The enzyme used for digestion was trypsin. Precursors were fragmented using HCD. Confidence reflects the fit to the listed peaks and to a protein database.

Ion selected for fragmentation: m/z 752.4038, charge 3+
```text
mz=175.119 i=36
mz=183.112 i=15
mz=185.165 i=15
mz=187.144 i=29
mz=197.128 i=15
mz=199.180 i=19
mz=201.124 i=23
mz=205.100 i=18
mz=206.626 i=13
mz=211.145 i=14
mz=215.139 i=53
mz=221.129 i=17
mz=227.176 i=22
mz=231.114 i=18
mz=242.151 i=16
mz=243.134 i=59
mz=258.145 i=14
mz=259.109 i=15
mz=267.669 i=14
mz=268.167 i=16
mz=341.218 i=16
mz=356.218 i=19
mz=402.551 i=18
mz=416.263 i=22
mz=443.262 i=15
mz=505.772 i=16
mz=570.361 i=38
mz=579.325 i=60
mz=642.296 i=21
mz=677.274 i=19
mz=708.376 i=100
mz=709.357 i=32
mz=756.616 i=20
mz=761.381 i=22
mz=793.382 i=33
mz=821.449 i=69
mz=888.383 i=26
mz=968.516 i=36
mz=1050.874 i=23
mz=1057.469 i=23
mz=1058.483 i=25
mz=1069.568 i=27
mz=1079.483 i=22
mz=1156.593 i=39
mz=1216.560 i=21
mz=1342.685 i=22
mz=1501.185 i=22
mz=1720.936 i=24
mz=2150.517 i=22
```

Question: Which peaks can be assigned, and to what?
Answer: y5 (708.38), y6 (821.45), y4 (579.33), b2 (243.13), a2 (215.14), y9 (1156.59), y1 (175.12), y7 (968.52), y8 (1069.57), internal VT (201.12), internal IL (227.18), y3 (416.26), b3 (356.22), internal IL-CO (199.18), internal ILN (341.22), internal IQ (242.15), internal VT-H2O (183.11), internal VTG (258.15)

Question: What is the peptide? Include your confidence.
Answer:
1) LEILNVTGSTASTFLEYIQR (confidence 99%)

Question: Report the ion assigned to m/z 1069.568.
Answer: m/z 1069.568 is identified as y8, representing the last 8 residues (TFLEYIQR), charge 1+.

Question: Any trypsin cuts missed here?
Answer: Missed cleavages: none.

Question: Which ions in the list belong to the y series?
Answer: y1, y3, y4, y5, y6, y7, y8 and y9.